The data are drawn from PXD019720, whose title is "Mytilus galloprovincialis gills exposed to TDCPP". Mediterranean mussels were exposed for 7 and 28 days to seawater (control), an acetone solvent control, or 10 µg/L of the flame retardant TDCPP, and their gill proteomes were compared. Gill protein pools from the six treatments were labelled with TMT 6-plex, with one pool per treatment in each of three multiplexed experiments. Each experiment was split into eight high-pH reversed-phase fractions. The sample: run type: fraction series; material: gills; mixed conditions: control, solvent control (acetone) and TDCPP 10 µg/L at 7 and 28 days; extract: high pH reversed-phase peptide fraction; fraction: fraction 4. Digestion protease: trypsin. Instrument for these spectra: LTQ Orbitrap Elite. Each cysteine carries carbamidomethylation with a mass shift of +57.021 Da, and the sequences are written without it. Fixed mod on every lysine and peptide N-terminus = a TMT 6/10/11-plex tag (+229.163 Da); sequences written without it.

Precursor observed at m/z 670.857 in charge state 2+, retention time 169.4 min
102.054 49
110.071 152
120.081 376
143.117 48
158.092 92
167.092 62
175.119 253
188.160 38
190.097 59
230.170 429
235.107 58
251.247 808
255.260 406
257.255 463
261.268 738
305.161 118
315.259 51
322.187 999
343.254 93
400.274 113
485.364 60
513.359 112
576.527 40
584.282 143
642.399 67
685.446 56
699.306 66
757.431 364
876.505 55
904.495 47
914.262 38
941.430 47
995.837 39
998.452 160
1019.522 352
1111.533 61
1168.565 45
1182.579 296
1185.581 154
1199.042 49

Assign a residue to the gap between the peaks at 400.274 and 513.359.
Observed 113.085, residue mass 113.084, matched to leucine or isoleucine (L/I).

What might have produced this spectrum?
LGLEDFDFR [99%]

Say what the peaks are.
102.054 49 immonium E
110.071 152 unassigned
120.081 376 immonium F
143.117 48 unassigned
158.092 92 y1-NH3
167.092 62 unassigned
175.119 253 y1
188.160 38 unassigned
190.097 59 unassigned
230.170 429 whole tag
235.107 58 unassigned
251.247 808 unassigned
255.260 406 unassigned
257.255 463 unassigned
261.268 738 unassigned
305.161 118 y2-NH3
315.259 51 a1
322.187 999 y2
343.254 93 b1
400.274 113 b2
485.364 60 a3
513.359 112 b3
576.527 40 unassigned
584.282 143 y4
642.399 67 b4
685.446 56 unassigned
699.306 66 y5
757.431 364 b5
876.505 55 a6
904.495 47 b6
914.262 38 unassigned
941.430 47 y7
995.837 39 unassigned
998.452 160 y8
1019.522 352 b7
1111.533 61 unassigned
1168.565 45 unassigned
1182.579 296 unassigned
1185.581 154 unassigned
1199.042 49 unassigned